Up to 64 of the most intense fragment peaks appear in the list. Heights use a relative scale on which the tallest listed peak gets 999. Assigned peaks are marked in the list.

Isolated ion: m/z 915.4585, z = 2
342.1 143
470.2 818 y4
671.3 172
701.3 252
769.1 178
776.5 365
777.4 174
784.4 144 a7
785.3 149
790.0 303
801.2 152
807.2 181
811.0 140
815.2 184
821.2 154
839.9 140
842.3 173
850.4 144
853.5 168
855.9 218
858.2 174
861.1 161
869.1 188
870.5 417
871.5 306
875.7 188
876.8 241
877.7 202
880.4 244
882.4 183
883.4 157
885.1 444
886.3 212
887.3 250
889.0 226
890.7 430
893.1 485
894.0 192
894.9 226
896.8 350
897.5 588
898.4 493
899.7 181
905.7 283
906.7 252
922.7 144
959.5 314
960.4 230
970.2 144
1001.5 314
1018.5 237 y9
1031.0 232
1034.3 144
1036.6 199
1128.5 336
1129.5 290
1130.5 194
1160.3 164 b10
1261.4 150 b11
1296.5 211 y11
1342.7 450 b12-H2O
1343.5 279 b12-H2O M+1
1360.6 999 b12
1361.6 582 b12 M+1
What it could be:
#1 SIAVYYDNPHTVPPEK - 99%
PTMs: none
Formula: C84H124N20O26
Theoretical neutral mass: 1828.8996 Da
Mass error: +1.6 ppm
Intensity explained: 24%
Source protein: Testis-expressed protein 264 homolog (Tex264, E9Q137)
Position in protein: 76-91
Taxon: Mus musculus
Neutral mass: 1828.902 Da
Stretches of unproven order: S1-Y5, Y6-D7, N8-H10, P13-K16

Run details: The sample analysed here came from Mus musculus. Conditions of this sample: material: pulmonary artery smooth muscle cells; genotype: BMPR2 mutant, PERK conditional knockout; treatment: hypoxia. The sample was digested using trypsin. These spectra were measured on Orbitrap Fusion ETD. Fragment m/z values are accurate only to about 0.5.